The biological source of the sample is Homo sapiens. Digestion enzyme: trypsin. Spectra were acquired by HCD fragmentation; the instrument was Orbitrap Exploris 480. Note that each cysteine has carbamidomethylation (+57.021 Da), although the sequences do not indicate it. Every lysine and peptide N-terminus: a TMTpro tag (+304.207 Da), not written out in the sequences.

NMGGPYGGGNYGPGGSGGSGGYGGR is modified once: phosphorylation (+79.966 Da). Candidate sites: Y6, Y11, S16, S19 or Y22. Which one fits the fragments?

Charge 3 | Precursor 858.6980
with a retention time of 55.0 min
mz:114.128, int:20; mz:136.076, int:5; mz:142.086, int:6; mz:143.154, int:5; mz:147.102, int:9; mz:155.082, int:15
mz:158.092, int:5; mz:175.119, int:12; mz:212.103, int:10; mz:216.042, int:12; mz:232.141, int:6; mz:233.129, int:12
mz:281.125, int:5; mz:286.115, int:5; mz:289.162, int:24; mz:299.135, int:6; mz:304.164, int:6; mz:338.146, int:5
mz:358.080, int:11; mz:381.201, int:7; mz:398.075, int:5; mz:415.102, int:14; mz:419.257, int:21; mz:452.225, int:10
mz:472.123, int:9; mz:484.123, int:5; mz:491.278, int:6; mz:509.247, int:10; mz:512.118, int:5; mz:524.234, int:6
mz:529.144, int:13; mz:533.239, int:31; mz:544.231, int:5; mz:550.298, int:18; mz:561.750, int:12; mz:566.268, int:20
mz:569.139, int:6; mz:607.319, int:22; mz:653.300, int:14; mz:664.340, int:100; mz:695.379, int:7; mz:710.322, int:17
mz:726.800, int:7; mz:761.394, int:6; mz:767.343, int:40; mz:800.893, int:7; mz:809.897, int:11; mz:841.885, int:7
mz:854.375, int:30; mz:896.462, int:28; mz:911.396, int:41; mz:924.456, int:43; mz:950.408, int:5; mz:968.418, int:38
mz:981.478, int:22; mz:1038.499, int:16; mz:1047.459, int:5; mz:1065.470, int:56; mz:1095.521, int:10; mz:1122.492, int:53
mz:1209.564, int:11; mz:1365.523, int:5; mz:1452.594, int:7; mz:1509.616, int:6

b6 at 924.456, b7 at 981.478 and b8 at 1038.499 can be matched with the modification on Y11, but not with it on Y6. Y11, not S16, is consistent with y11 at 911.396, y13 at 1065.470 and y14 at 1122.492. ion(s): y11 at 911.396, y13 at 1065.470 and y14 at 1122.492 | fits: Y11 | does not fit: S19. It is on Y11, making the peptide NMGGPYGGGNY(ph)GPGGSGGSGGYGGR.

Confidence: 0.99
Assigned peaks: {"y1": 175.119, "y2": 232.141, "y3": 289.162, "y4": 452.225, "y5": 509.247, "y6": 566.268, "y7": 653.300, "y8": 710.322, "y9": 767.343, "y10": 854.375, "y11": 911.396, "y12": 968.418, "y13": 1065.470, "y13 2+": 533.239, "y14": 1122.492, "y14 2+": 561.750, "y15": 1365.523, "b1": 419.257, "b2": 550.298, "b3": 607.319, "b4": 664.340, "b5": 761.394, "b6": 924.456, "b7": 981.478, "b8": 1038.499, "b9": 1095.521, "b10": 1209.564, "b11": 1452.594, "b12": 1509.616, "y1-NH3": 158.092, "y12-H2O": 950.408, "y13-H2O": 1047.459, "y13-H2O 2+": 524.234, "a6": 896.462, "int(GP)": 155.082, "int(GGP)": 212.103, "int(GGGN)": 286.115, "int(PGGS)": 299.135, "int(NY(ph))": 358.080, "int(GNY(ph))": 415.102, "int(GGNY(ph))": 472.123, "imm. Y": 136.076, "imm. Y(ph)": 216.042}